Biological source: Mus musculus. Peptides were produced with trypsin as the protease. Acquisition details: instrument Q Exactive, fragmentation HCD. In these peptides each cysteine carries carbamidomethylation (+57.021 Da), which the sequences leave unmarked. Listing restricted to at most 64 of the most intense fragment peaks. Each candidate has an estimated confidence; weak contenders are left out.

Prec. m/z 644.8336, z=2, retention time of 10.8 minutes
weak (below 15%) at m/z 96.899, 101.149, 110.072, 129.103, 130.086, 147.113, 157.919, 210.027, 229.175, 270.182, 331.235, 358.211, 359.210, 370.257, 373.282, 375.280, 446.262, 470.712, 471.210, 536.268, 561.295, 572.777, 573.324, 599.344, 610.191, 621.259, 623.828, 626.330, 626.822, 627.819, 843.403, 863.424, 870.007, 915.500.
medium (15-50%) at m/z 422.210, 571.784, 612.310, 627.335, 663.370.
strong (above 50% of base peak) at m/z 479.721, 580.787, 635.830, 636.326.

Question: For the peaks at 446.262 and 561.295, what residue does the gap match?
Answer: The step is 115.033; aspartate (D) has residue mass 115.027 and matches it.

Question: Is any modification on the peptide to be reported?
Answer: No modifications to list.

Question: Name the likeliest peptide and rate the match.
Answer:
1) QASRREDDIAK (confident)

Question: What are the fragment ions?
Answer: [(147.113, "y1"), (331.235, "y3"), (446.262, "y4"), (561.295, "y5"), (599.344, "b5"), (843.403, "b7"), (422.210, "b7++"), (479.721, "b8++"), (536.268, "b9++"), (571.784, "b10++"), (129.103, "y1-H2O"), (130.086, "y1-NH3"), (470.712, "b8-H2O++"), (471.210, "b8-NH3++"), (635.830, "parent-H2O++"), (636.326, "parent-NH3++")]